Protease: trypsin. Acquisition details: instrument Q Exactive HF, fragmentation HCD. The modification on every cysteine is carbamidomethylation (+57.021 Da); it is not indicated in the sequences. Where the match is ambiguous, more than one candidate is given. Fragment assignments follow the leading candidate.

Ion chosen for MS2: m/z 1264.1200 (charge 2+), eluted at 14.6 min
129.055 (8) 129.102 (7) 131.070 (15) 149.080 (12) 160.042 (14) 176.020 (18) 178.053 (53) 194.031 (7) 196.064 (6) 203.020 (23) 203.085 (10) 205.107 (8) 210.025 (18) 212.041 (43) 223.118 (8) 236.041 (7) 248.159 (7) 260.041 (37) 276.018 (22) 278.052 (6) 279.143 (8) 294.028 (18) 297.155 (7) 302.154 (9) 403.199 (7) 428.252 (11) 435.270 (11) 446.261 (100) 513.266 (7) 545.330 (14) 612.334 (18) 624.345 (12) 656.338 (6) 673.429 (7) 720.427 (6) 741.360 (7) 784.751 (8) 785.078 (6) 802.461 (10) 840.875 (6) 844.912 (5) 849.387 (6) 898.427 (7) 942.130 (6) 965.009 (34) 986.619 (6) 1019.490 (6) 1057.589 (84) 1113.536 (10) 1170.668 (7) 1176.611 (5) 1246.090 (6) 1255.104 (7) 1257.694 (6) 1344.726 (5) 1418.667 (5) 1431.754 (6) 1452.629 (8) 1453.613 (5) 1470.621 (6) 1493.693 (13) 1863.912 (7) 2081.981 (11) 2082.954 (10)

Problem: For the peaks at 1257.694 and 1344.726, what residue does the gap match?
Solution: For a gap of 87.032, the match is serine (S), with residue mass 87.032.

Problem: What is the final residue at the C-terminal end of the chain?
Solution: Lysine (K)

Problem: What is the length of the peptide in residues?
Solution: Peptide length = 27 residues.

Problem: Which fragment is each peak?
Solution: 248.16 y2, 446.26 y4, 545.33 y5, 673.43 y6, 802.46 y7, 1057.59 y10, 1170.67 y11, 1257.69 y12, 1344.73 y13, 1431.75 y14, 1863.91 y20, 1019.49 y22++, 1113.54 y24++, 203.09 b2, 302.15 b3, 403.20 b4, 1470.62 b17, 2081.98 b23, 129.10 y1-H2O, 428.25 y4-H2O, 1452.63 b17-H2O, 1255.10 p-H2O++, 513.27 internal PSAEK, 612.33 internal PSAEKV

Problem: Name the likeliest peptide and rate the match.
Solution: MAVTSSSGGSSGSSSSIPSAEKVPTTK [99%]

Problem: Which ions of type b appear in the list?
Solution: b2, b3, b4, b17 and b23.

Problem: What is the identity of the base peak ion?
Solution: The signal at m/z 446.261 is annotated y4: the last 4 residues (PTTK), charge 1+.

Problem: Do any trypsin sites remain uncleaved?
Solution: 1, on the C-terminal side of K22.

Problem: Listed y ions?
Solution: y2, y4, y5, y6, y7, y10, y11, y12, y13, y14, y20, y22 and y24.